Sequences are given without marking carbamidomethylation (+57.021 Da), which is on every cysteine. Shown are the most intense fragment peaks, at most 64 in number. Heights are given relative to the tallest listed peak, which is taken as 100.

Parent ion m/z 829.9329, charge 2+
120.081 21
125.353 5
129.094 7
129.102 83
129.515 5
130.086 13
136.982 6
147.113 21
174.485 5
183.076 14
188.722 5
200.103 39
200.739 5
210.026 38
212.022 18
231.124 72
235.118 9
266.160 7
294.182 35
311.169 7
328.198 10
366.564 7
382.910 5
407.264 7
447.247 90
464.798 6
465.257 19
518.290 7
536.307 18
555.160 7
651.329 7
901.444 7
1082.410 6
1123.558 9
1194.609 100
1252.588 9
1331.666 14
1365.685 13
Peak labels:
ion	m/z
imm(F)	120.081
y1-H2O	129.102
y1-NH3	130.086
y1	147.113
b2-NH3	183.076
b2	200.103
int HP	235.118
int KH	266.160
y2	294.182
b3-NH3	311.169
b3	328.198
y3	407.264
b4-H2O	447.247
b4	465.257
y4	536.307
y5	651.329
b10	1123.558
y10	1194.609
b11	1252.588
y11	1331.666
b12	1365.685
Proposed peptide: AQKHPMTTLDELFK [99%]
Mods: none | Chemical formula: C74H119N19O22S | Theoretical neutral mass: 1657.8498 Da | Share of listed intensity explained: 72% | Bonds covered: 8 of 13 | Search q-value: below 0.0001 | From protein: pyruvate dehydrogenase (acetyl-transferring) (LtaPh_1813400, A0A640KF87) | Protein positions: 344-357 | Organism: Leishmania tarentolae

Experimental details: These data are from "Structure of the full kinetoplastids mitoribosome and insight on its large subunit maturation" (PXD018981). The study covers Leishmania tarentolae and Trypanosoma cruzi cruzi. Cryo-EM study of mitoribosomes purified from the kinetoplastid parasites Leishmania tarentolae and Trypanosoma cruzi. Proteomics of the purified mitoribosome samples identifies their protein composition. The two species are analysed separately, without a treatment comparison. Digestion: trypsin. What were the spectra measured on? Q Exactive.